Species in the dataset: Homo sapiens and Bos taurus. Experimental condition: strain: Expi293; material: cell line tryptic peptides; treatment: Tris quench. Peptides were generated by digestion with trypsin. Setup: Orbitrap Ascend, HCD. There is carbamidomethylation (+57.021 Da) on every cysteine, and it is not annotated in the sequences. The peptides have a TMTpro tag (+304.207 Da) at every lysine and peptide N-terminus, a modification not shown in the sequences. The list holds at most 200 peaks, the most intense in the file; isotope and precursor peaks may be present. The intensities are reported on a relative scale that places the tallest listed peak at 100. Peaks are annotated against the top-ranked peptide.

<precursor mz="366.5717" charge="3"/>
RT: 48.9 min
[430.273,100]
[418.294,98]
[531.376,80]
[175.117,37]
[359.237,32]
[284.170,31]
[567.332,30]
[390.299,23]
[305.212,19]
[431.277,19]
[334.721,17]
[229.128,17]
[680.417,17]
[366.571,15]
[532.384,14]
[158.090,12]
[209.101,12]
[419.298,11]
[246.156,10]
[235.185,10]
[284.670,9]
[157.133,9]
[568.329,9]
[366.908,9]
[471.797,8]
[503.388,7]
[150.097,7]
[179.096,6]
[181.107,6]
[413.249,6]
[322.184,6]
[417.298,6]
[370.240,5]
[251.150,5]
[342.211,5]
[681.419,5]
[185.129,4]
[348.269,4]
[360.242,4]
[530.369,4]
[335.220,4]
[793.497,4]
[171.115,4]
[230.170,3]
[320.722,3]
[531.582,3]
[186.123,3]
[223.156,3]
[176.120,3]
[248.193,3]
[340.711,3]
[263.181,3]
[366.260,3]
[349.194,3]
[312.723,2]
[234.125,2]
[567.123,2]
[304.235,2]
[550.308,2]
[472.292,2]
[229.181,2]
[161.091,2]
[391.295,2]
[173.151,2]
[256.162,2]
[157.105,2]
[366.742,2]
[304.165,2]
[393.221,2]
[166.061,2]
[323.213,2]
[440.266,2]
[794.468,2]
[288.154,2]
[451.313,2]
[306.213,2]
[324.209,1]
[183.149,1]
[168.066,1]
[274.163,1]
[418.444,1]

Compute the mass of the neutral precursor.
1096.693 Da = 3 × (m/z − 1.00728).

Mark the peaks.
y1 +R 175.117; y2 +A 246.156; y3 +L 359.237; y4 +A 430.273; y5 +H 567.332; y5²⁺ 284.170; y6 +L 680.417; y6²⁺ 340.711; b1 +L 418.294; b2 +L 531.376; b3²⁺ +H 334.721; b4²⁺ +A 370.240; y1-NH3 158.090; y2-NH3 229.128; y3-NH3 342.211; y4-NH3 413.249; y5-NH3 550.308; a1 390.299; a2 503.388; p³⁺ 366.571; internal AL-CO 157.133; internal HA-CO 181.107; internal AL 185.129; internal HA 209.101; internal LH-CO 223.156; internal LH 251.150; internal ALA 256.162; internal LHA 322.184; internal HALA 393.221; cleaved tag 305.212; y1+i 176.120; y5²⁺+i 284.670; cleaved tag+i 306.213; b3²⁺+i 335.220; y3+i 360.242; p³⁺+i 366.908; b1+i 419.298; y4+i 431.277; b2+i 532.384; y6+i 681.419

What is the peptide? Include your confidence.
LLHALAR (confidence 90%); or ILHALAR (confidence 5%); or LLHAIAR (confidence 5%)
Mass alone cannot separate the I and L versions.

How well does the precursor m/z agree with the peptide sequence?
We calculate m/z 366.5753, so the error is -9.9 ppm.

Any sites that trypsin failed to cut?
No, none.

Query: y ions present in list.
y1, y2, y3, y4, y5 and y6.

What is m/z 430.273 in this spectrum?
Ion: y4. m/z: 430.273. Corresponds to the last 4 residues (ALAR), charge 1+.